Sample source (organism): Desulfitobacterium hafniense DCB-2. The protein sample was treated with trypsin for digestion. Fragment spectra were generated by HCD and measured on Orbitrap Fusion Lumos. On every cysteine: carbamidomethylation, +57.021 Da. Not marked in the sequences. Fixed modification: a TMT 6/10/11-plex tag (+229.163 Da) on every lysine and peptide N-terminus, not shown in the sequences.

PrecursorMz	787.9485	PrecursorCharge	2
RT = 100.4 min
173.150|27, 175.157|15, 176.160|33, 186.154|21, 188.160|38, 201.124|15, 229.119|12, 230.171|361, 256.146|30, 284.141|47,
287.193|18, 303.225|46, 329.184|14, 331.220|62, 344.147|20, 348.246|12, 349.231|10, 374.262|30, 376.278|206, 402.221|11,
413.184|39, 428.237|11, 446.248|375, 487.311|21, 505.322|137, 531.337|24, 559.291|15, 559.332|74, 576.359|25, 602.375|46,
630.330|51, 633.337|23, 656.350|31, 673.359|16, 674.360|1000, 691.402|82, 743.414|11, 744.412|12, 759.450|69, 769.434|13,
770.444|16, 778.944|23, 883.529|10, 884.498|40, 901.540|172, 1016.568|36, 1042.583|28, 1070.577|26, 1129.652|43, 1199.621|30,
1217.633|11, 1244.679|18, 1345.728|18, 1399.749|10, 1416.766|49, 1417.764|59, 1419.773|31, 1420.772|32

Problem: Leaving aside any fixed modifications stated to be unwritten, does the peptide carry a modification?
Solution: No modifications to list.

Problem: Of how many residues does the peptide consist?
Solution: It has 9 residues.

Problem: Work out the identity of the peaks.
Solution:
m/z 376.278: y1 +K
m/z 505.322: y2 +E
m/z 691.402: y3 +W
m/z 901.540: y5 +LP
m/z 1016.568: y6 +D
m/z 1129.652: y7 +L
m/z 1244.679: y8 +D
m/z 331.220: b1 +T
m/z 446.248: b2 +D
m/z 559.332: b3 +L
m/z 674.360: b4 +D
m/z 884.498: b6 +LP
m/z 1070.577: b7 +W
m/z 1199.621: b8 +E
m/z 487.311: y2-H2O
m/z 770.444: y4-H2O
m/z 883.529: y5-H2O
m/z 428.237: b2-H2O
m/z 656.350: b4-H2O
m/z 769.434: b5-H2O
m/z 303.225: a1
m/z 531.337: a3
m/z 1042.583: a7
m/z 778.944: p-H2O++
m/z 201.124: internal DL-CO
m/z 229.119: internal DL
m/z 256.146: internal PW-CO
m/z 284.141: internal PW
m/z 344.147: internal DLD
m/z 413.184: internal PWE
m/z 230.171: cleaved tag

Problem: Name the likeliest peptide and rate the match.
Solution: TDLDLPWEK (confidence 99%)

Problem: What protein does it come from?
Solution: S-adenosylmethionine synthase (metK, B8FSB9), residues 375 to 383.

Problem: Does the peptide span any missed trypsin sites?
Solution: There are none.

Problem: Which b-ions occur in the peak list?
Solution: b1, b2, b3, b4, b6, b7 and b8.